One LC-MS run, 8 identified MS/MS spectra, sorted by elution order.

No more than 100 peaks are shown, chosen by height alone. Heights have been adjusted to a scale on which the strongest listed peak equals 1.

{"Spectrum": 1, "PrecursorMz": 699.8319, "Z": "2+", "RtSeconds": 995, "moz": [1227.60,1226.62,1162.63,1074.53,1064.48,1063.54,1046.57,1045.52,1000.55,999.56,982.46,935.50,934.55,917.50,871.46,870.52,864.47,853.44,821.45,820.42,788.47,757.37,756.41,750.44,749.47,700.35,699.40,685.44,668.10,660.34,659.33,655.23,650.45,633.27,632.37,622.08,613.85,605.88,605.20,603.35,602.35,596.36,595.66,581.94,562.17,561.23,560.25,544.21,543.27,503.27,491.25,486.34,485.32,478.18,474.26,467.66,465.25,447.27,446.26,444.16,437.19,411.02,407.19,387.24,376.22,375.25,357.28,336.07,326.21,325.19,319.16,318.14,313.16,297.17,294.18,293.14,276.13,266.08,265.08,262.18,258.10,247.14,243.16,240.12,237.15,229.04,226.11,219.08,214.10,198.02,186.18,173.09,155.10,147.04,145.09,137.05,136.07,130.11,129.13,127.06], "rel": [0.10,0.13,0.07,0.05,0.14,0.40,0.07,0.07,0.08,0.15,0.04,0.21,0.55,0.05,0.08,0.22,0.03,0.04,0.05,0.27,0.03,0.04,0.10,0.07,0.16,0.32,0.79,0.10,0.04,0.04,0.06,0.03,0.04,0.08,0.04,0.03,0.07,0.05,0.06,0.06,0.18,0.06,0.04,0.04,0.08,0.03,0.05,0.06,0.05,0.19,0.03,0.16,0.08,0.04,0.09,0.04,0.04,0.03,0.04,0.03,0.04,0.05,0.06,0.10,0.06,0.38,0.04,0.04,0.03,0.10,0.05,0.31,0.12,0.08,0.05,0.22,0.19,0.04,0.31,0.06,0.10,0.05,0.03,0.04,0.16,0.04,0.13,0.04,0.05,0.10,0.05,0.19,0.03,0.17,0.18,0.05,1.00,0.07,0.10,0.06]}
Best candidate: ATYENAM[+15.9949]VQVEK, confident, 99%
Calculated mass: 1397.6497 Da; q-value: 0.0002
Fragment ions: 147.04 y1, 276.13 y2, 375.25 y3, 503.27 y4, 602.35 y5, 749.47 y6, 820.42 y7, 934.55 y8, 1063.54 y9, 1226.62 y10, 173.09 b2, 336.07 b3, 465.25 b4, 129.13 y1-H2O, 258.10 y2-H2O, 357.28 y3-H2O, 485.32 y4-H2O, 486.34 y4-NH3, 917.50 y8-NH3, 1045.52 y9-H2O, 155.10 b2-H2O, 318.14 b3-H2O, 562.17 b5-NH3, 632.37 b6-H2O, 633.27 b6-NH3, 145.09 a2, 437.19 a4, 136.07 Y immonium, 376.22 y3+i, 603.35 y5+i, 750.44 y6+i, 821.45 y7+i, 935.50 y8+i, 1064.48 y9+i, 1227.60 y10+i

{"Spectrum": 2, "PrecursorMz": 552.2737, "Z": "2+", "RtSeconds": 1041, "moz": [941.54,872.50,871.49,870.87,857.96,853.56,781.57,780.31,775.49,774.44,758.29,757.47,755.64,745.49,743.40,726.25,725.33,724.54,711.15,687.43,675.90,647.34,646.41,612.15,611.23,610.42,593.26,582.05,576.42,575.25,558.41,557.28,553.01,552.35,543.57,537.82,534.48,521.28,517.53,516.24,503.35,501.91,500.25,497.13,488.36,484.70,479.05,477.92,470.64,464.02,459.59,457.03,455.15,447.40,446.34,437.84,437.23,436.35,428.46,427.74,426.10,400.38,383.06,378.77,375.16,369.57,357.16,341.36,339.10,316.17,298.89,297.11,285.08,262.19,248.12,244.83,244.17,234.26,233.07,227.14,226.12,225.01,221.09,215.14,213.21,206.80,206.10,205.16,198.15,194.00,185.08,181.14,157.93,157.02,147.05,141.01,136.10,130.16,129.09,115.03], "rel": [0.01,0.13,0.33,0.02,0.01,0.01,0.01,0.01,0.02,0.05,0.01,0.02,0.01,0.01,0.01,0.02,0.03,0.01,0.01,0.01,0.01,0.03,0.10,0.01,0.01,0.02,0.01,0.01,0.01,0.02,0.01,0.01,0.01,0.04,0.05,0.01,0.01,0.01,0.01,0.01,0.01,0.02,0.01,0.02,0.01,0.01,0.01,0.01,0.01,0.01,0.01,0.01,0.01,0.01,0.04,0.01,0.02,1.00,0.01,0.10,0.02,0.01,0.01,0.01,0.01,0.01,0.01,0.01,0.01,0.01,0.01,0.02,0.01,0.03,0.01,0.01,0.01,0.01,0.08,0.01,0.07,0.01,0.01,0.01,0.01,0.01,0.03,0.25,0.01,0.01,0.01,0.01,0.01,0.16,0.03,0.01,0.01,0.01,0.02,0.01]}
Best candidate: TMPQAEALDK, confident, 99%
Calculated mass: 1102.5329 Da; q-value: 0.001
Fragment ions: 147.05 y1, 262.19 y2, 446.34 y4, 646.41 y6, 774.44 y7, 871.49 y8, 436.35 y8²⁺, 501.91 y9²⁺, 233.07 b2, 757.47 y7-NH3, 205.16 a2, 447.40 y4+i, 647.34 y6+i, 758.29 y7-NH3+i, 775.49 y7+i, 872.50 y8+i

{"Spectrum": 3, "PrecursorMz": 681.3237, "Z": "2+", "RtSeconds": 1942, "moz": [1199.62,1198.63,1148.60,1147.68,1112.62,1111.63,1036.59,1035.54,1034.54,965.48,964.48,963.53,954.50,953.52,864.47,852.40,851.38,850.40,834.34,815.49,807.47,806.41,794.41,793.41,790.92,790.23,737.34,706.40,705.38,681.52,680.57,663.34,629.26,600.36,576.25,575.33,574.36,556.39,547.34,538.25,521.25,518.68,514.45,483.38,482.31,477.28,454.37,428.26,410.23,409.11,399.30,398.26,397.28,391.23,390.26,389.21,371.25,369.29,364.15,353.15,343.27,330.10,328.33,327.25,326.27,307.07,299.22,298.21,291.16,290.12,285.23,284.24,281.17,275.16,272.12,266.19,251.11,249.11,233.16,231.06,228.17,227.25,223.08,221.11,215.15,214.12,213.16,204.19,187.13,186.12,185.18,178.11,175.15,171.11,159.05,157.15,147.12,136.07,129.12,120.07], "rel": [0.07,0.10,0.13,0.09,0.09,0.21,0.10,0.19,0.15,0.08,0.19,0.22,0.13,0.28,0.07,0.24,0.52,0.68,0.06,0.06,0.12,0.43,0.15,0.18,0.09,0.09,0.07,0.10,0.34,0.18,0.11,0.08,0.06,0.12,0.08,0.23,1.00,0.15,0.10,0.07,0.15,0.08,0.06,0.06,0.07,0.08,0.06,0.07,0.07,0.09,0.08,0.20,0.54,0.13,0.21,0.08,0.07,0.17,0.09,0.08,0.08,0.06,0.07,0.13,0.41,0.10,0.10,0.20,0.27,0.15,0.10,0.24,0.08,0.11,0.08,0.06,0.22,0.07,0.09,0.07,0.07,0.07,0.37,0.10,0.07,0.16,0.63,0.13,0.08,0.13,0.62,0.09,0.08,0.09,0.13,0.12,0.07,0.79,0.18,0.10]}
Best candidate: YSGTFTMPSVSGK, confident, 99%
Calculated mass: 1360.6333 Da; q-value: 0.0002
Fragment ions: 147.12 y1, 204.19 y2, 291.16 y3, 390.26 y4, 477.28 y5, 574.36 y6, 705.38 y7, 353.15 y7²⁺, 806.41 y8, 953.52 y9, 1111.63 y11, 1198.63 y12, 251.11 b2, 409.11 b4, 129.12 y1-H2O, 233.16 b2-H2O, 290.12 b3-H2O, 538.25 b5-H2O, 223.08 a2, 629.26 a6, 120.07 F immonium, 575.33 y6+i, 706.40 y7+i, 807.47 y8+i, 954.50 y9+i, 1112.62 y11+i, 1199.62 y12+i

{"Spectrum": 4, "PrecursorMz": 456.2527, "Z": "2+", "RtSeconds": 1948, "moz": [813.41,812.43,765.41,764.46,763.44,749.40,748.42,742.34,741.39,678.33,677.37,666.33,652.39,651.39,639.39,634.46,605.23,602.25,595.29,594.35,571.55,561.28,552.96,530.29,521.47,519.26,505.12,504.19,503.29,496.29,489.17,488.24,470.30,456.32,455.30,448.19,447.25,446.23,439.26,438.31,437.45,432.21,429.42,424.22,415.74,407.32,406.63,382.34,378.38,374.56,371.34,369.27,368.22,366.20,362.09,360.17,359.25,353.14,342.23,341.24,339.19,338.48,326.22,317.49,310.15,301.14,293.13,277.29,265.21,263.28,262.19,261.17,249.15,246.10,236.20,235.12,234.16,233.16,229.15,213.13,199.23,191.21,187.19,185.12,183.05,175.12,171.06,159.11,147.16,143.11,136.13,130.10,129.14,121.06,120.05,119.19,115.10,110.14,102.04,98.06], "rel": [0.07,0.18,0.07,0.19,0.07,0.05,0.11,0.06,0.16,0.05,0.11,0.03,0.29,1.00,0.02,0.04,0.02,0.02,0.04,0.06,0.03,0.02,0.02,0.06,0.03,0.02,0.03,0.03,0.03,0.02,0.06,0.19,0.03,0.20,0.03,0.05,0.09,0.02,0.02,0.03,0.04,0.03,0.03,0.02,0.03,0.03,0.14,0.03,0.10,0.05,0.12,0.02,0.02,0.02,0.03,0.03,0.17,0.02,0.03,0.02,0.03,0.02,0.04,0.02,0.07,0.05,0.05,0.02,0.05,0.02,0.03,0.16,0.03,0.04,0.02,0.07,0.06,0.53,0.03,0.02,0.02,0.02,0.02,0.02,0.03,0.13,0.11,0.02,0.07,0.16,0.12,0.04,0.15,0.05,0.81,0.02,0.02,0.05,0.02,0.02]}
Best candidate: FLYELAR, fairly confident, 85%; alternatively LFYNLNK, doubtful, 10%
More than one peptide fits the precursor and some of the fragments.
Calculated mass: 910.4913 Da
Fragment ions (first sequence): 175.12 y1, 246.10 y2, 359.25 y3, 488.24 y4, 651.39 y5, 764.46 y6, 261.17 b2, 424.22 b3, 666.33 b5, 229.15 y2-NH3, 342.23 y3-NH3, 470.30 y4-H2O, 233.16 a2, 447.25 p-H2O²⁺, 136.13 Y immonium, 360.17 y3+i, 489.17 y4+i, 652.39 y5+i, 765.41 y6+i

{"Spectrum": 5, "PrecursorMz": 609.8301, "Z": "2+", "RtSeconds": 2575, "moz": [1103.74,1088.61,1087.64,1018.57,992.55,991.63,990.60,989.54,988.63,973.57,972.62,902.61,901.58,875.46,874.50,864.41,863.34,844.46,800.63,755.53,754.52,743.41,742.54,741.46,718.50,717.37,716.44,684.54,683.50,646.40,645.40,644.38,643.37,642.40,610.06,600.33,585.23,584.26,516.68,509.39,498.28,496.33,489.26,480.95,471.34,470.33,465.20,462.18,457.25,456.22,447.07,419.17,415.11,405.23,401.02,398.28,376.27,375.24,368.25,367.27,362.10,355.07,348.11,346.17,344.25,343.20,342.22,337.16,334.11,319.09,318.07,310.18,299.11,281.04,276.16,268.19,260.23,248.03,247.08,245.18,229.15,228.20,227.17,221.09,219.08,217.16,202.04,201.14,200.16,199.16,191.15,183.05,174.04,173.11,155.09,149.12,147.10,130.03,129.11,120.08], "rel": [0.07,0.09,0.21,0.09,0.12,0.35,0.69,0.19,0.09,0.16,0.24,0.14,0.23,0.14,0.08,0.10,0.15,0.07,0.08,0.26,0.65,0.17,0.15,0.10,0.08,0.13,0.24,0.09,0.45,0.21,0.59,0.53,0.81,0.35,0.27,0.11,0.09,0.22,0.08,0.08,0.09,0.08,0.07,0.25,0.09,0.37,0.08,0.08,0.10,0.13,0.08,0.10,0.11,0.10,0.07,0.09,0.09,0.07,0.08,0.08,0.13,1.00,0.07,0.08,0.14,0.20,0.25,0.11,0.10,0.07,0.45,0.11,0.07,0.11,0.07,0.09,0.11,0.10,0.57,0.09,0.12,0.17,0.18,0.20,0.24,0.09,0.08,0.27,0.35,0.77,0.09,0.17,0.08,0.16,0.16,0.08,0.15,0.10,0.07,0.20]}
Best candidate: MDAFAVNPLIK, confident, 99%
Calculated mass: 1217.6478 Da; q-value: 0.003
Fragment ions: 147.10 y1, 260.23 y2, 470.33 y4, 584.26 y5, 683.50 y6, 342.22 y6²⁺, 754.52 y7, 901.58 y8, 972.62 y9, 1087.64 y10, 247.08 b2, 318.07 b3, 465.20 b4, 129.11 y1-H2O, 447.07 b4-H2O, 219.08 a2, 120.08 F immonium, 471.34 y4+i, 585.23 y5+i, 684.54 y6+i, 755.53 y7+i, 902.61 y8+i, 973.57 y9+i, 1088.61 y10+i

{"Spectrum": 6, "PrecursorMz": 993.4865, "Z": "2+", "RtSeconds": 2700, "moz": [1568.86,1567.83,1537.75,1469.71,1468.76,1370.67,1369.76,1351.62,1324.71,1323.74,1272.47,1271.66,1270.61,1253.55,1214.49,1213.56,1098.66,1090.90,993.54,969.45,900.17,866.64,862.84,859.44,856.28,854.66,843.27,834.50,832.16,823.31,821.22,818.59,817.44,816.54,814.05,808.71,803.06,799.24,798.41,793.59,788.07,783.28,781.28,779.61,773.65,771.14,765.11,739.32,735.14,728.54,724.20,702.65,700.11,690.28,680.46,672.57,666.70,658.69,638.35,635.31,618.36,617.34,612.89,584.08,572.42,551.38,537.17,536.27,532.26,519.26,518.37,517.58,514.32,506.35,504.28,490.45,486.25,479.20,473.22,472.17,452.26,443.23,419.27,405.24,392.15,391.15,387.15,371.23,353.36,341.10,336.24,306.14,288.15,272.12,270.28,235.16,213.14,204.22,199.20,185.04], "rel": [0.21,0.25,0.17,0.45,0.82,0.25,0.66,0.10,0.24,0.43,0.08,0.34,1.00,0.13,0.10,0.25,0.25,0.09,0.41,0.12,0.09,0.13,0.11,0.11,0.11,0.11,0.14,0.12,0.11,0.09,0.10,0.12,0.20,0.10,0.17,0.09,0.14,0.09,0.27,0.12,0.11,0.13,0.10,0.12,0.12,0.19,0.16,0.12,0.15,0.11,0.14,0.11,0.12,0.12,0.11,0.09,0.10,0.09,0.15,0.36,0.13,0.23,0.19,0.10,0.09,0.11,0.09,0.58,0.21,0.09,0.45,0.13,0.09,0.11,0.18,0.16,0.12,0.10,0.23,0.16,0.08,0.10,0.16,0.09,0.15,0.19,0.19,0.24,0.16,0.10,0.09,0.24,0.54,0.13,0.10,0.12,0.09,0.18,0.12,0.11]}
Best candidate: FSALVVVGDENGYVGSGMGK, confident, 99%
Calculated mass: 1984.9564 Da; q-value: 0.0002
Fragment ions: 204.22 y2, 479.20 y5, 536.27 y6, 635.31 y7, 798.41 y8, 969.45 y10, 1098.66 y11, 1213.56 y12, 1270.61 y13, 1369.76 y14, 1468.76 y15, 735.14 y15²⁺, 1567.83 y16, 235.16 b2, 306.14 b3, 419.27 b4, 518.37 b5, 773.65 b8, 1253.55 y13-NH3, 288.15 b3-H2O, 490.45 a5, 1323.74 a13, 617.34 b6 or y7-H2O, 1351.62 b13 or y14-H2O, 537.17 y6+i, 799.24 y8+i, 1214.49 y12+i, 1271.66 y13+i, 1370.67 y14+i, 1469.71 y15+i, 1568.86 y16+i

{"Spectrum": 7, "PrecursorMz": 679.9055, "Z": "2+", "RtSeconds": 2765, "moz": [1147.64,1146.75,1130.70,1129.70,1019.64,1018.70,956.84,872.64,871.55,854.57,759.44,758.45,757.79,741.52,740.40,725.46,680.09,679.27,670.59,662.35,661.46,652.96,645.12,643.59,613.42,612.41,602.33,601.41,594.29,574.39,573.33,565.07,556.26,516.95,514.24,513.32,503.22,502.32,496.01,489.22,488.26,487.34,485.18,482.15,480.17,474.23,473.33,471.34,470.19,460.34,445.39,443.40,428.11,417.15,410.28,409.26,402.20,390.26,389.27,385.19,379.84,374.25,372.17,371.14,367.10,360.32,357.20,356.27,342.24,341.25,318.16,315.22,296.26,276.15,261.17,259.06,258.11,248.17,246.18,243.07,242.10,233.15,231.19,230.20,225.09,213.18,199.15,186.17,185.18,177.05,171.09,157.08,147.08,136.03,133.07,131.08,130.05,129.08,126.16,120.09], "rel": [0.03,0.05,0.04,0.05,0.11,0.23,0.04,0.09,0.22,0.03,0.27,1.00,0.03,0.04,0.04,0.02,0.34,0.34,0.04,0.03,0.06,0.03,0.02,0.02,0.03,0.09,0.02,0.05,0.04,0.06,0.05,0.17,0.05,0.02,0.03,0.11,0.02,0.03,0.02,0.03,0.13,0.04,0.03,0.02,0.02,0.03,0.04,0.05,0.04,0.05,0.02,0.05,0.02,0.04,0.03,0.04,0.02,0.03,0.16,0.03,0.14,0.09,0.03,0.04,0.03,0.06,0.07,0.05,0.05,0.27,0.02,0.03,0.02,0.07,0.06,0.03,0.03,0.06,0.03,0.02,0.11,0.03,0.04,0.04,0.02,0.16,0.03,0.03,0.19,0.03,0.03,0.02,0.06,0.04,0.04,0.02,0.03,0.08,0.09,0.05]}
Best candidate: VLQFLPSSIQVK, confident, 99%
Calculated mass: 1357.7969 Da; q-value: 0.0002
Fragment ions: 147.08 y1, 246.18 y2, 374.25 y3, 487.34 y4, 574.39 y5, 661.46 y6, 758.45 y7, 379.84 y7²⁺, 871.55 y8, 1018.70 y9, 1146.75 y10, 213.18 b2, 341.25 b3, 488.26 b4, 601.41 b5, 129.08 y1-H2O, 356.27 y3-H2O, 357.20 y3-NH3, 565.07 y10-H2O²⁺, 471.34 b4-NH3, 185.18 a2, 460.34 a4, 120.09 F immonium, 489.22 b4+i, 602.33 b5+i, 662.35 y6+i, 759.44 y7+i, 872.64 y8+i, 1019.64 y9+i, 1147.64 y10+i

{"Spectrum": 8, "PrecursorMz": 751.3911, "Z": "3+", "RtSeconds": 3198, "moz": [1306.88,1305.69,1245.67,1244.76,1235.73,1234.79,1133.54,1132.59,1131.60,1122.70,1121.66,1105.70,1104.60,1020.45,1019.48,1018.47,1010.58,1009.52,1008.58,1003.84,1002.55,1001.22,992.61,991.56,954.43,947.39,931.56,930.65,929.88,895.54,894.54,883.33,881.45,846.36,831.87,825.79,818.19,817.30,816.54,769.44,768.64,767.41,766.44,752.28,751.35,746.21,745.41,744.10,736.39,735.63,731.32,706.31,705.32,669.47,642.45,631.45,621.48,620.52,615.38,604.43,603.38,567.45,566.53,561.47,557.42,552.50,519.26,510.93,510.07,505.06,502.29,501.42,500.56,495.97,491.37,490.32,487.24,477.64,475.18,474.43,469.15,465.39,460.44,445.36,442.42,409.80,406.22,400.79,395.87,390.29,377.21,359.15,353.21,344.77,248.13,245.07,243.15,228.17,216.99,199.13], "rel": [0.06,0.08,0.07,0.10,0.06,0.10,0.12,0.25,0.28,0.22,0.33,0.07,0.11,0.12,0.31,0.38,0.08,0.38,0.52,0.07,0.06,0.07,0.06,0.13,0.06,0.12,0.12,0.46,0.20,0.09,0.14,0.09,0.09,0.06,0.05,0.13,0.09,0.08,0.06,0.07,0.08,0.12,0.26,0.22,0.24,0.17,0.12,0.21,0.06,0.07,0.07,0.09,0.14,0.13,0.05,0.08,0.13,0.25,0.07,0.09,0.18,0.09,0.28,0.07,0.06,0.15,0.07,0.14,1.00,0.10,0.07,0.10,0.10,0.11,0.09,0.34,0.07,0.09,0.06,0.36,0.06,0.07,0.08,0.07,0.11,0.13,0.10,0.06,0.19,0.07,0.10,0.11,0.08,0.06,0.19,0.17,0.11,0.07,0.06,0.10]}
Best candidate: SGRQEM[+15.9949]LEALLNQYILETK, confident, 99%
Calculated mass: 2251.1518 Da; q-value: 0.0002
Fragment ions: 248.13 y2, 377.21 y3, 490.32 y4, 603.38 y5, 766.44 y6, 894.54 y7, 1008.58 y8, 1121.66 y9, 561.47 y9²⁺, 1234.79 y10, 1305.69 y11, 705.32 b6, 353.21 b6²⁺, 409.80 b7²⁺, 947.39 b8, 474.43 b8²⁺, 1018.47 b9, 510.07 b9²⁺, 1131.60 b10, 566.53 b10²⁺, 1244.76 b11, 744.10 b13²⁺, 991.56 y8-NH3, 1104.60 y9-NH3, 552.50 y9-H2O²⁺, 557.42 b10-H2O²⁺, 816.54 b14-H2O²⁺, 745.41 p-H2O³⁺, 491.37 y4+i, 604.43 y5+i, 767.41 y6+i, 895.54 y7+i, 992.61 y8-NH3+i, 1009.52 y8+i, 1019.48 b9+i, 1105.70 y9-NH3+i, 1122.70 y9+i, 1235.73 y10+i, 1245.67 b11+i, 1306.88 y11+i

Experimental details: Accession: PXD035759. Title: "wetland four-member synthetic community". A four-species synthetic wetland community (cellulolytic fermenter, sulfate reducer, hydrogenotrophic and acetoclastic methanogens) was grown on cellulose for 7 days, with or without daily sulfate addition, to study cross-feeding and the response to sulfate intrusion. The sample: organism: Ruminiclostridium cellulolyticum + Desulfovibrio vulgaris + Methanospirillum hungatei + Methanosaeta concilii; strain: H10 + Hildenborough + JF-1 + GP6; material: cells (quad-culture cell pellet); medium: modified VM medium with 10 g/L cellulose. The enzyme used for digestion was trypsin. Mass spectrometer LTQ Orbitrap Elite, fragmentation HCD. Fragment masses are of low resolution, good to about 0.5 m/z.